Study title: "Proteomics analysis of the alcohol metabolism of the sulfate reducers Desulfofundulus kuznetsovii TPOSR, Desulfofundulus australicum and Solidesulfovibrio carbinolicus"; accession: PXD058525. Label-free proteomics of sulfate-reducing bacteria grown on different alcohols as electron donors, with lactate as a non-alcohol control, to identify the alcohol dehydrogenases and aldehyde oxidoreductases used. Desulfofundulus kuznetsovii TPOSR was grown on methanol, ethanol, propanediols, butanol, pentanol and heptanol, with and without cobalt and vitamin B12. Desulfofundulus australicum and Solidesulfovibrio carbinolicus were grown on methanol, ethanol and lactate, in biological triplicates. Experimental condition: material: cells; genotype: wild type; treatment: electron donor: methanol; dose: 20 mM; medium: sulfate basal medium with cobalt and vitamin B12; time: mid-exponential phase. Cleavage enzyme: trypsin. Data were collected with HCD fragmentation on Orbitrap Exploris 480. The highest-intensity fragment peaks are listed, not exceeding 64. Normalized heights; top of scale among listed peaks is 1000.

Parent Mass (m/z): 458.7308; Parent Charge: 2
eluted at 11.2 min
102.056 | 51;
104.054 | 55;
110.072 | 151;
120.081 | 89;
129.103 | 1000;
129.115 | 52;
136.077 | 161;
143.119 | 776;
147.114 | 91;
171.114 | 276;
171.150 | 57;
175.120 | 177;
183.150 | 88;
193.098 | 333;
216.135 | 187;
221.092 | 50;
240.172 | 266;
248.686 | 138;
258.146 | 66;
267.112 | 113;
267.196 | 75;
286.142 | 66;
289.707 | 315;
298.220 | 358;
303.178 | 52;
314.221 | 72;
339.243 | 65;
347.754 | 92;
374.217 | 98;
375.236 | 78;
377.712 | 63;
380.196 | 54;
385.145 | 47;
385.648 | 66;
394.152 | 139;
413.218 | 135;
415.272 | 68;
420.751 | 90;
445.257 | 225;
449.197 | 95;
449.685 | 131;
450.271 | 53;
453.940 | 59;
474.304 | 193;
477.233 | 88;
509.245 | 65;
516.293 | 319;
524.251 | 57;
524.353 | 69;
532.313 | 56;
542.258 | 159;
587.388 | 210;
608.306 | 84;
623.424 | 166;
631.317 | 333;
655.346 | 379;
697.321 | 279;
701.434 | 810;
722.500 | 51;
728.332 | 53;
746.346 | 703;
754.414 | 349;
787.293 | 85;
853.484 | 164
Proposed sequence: GLDDAAAQR
Match probability: 99%
Molecular formula: C36H61N13O15 | Monoisotopic mass: 915.4410 Da | Error: +6.6 ppm | Explained intensity: 28% | Observed mass: 915.447 Da | Order not shown by the fragments: G1-L2
Labelled peaks: 175.120 = y1 | 303.178 = y2 | 374.217 = y3 | 445.257 = y4 | 516.293 = y5 | 631.317 = y6 | 746.346 = y7 | 171.114 = b2 | 286.142 = b3 | 728.332 = y7-H2O | 143.119 = a2 | 258.146 = a3 | 129.115 = immonium R
Probably co-isolated: KGKPIVVLEHEK, charge 3, m/z 459.62; its peaks: 147.114 = y1 | 314.221 = b3 | 413.218 = y3 | 542.258 = y4 | 623.424 = b6 | 655.346 = y5 | 722.500 = b7 | 754.414 = y6 | 853.484 = y7